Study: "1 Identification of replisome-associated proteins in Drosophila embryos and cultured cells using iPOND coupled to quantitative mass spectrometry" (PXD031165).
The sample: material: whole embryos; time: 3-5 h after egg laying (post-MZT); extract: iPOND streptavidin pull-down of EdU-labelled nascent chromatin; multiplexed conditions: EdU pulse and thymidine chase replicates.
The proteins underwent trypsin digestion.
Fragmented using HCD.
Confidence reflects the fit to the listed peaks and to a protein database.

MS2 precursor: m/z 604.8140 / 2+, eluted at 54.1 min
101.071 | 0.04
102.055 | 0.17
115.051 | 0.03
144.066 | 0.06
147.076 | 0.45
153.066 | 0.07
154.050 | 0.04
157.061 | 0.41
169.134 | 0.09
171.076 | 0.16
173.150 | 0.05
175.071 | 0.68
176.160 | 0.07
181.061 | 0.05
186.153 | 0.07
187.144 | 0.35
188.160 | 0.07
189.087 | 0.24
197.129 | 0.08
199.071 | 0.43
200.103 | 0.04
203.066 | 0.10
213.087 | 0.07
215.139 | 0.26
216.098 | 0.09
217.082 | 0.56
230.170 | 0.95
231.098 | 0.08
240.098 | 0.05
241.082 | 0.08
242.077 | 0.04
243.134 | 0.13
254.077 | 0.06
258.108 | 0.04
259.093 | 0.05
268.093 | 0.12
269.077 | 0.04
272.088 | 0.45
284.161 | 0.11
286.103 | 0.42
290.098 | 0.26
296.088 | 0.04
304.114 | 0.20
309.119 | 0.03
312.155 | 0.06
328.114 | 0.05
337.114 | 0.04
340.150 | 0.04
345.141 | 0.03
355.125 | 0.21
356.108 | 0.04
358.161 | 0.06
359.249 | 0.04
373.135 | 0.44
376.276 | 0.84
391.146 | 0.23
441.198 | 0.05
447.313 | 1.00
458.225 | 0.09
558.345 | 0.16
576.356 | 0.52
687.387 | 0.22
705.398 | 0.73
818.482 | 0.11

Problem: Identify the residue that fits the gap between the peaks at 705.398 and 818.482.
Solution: They sit 113.084 apart, and that matches leucine or isoleucine (L/I) (residue mass 113.084).

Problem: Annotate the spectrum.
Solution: 376.276 is y_1; 447.313 is y_2; 576.356 is y_3; 705.398 is y_4; 818.482 is y_5; 175.071 is b_2; 290.098 is b_3; 391.146 is b_4; 359.249 is y_1-NH3; 558.345 is y_3-H2O; 687.387 is y_4-H2O; 157.061 is b_2-H2O; 272.088 is b_3-H2O; 373.135 is b_4-H2O; 147.076 is a_2; 187.144 is internal-TI-CO; 189.087 is internal-DT-CO; 197.129 is internal-TI-H2O; 199.071 is internal-DT-H2O; 203.066 is internal-SD; 215.139 is internal-TI; 217.082 is internal-DT; 231.098 is internal-EE-CO; 241.082 is internal-EE-H2O; 243.134 is internal-IE; 259.093 is internal-EE; 286.103 is internal-SDT-H2O; 304.114 is internal-SDT; 102.055 is immonium E; 230.170 is tag ion

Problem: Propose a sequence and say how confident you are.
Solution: SSDTIEEAK(tmt) (0.99)

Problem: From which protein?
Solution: Puromycin-sensitive aminopeptidase (Psa-RC, E8NH92), residues 881 to 889; it is shared, with other genes numbering 3.